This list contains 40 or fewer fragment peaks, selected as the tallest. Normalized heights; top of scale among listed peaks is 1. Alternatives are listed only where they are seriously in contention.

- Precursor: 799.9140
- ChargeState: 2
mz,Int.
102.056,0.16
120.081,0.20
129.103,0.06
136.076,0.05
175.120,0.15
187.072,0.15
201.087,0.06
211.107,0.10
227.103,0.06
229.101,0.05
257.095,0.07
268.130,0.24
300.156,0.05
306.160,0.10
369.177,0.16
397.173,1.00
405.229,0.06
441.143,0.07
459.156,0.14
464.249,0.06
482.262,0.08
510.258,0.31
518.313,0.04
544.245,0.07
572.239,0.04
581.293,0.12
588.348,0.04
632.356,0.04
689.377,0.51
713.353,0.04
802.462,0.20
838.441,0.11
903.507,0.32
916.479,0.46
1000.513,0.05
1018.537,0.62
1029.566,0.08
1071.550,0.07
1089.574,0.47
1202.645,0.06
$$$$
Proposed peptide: LN[Ammonia-loss]GELADTLGNLVMR
Est. probability: 75%
Annotated peaks:
102.056,imm. E
175.120,y1
187.072,internal GE
211.107,b2
268.130,b3
300.156,internal GEL
306.160,y2
369.177,a4
397.173,b4
405.229,y3
482.262,a5
510.258,b5
518.313,y4
581.293,b6
632.356,y5
689.377,y6
802.462,y7
903.507,y8
1018.537,y9
1089.574,y10

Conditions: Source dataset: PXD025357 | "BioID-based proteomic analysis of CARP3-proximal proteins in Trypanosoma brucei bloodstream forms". This sample is of Trypanosoma brucei origin. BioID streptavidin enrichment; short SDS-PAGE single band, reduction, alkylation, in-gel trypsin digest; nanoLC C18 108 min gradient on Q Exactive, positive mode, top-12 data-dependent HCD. The sample: material: cells; time: bloodstream form. Proteolysis was carried out with trypsin. Analysis was carried out on Q Exactive. Multiply charged fragments may be listed at their singly charged m/z, since the data were charge-deconvoluted.